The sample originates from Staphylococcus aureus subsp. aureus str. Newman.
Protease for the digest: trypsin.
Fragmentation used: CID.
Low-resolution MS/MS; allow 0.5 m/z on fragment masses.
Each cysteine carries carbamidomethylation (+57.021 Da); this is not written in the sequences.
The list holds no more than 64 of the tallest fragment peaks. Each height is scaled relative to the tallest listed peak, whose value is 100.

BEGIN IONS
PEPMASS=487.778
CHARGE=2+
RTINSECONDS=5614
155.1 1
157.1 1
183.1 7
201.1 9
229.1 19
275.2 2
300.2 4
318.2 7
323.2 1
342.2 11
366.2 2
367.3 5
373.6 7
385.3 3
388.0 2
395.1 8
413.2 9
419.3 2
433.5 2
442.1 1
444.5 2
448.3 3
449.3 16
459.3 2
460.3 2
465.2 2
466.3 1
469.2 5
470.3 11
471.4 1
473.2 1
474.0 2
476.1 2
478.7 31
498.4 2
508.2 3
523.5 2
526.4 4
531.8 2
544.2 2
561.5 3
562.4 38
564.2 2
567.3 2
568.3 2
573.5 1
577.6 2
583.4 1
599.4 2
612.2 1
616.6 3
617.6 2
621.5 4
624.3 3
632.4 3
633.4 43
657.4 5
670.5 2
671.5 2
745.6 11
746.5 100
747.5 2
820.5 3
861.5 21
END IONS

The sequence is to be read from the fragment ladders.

With m/z 487.778 and charge 2+, the precursor has a neutral mass of 973.541 Da.

Stepping through the y ions from the C-terminus, beginning from water plus a proton (19.018):
y2 318.2: +299.2 = perhaps L/I + W (order unknown)
y3 449.3: +131.1 = M
y4 562.4: +113.1 = L/I
y5 633.4: +71.0 = A
y6 746.5: +113.1 = L/I
y7 861.5: +115.0 = D
MH+ exceeds the last y ion by 113.0, corresponding to L/I

In the b series, reading runs from the N-terminus and begins at a proton (1.007):
b2 229.1: +228.1 = perhaps D + L/I, or E + V, or M + P, or N + N (order unknown)
b3 342.2: +113.1 = L/I
b4 413.2: +71.0 = A
b5 526.4: +113.2 = L/I
b6 657.4: +131.0 = M
b7 820.5: +163.1 = Y
Taking water and the last b ion from MH+ leaves 136.0 = an unresolved gap

These singly charged ions give only part of the sequence: LDLALMY[136.0 Da]. L is written for L/I.

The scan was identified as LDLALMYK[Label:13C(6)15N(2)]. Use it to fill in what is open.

136.0 Da is K[Label:13C(6)15N(2)], whose residues add up to 136.109.
The whole peptide comes to 973.540 Da, against 973.541 measured.

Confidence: secure
Identified fragments: 746.5 [y6]; 633.4 [y5]; 562.4 [y4]; 478.7 [parent-H2O(2+)]; 861.5 [y7]; 229.1 [b2]; 449.3 [y3]; 342.2 [b3]; 413.2 [b4]; 201.1 [a2]; 318.2 [y2]; 657.4 [b6]; 526.4 [b5]; 300.2 [y2-H2O]; 385.3 [a4]; 820.5 [b7]; 498.4 [a5]; 747.5 [y6 iso1]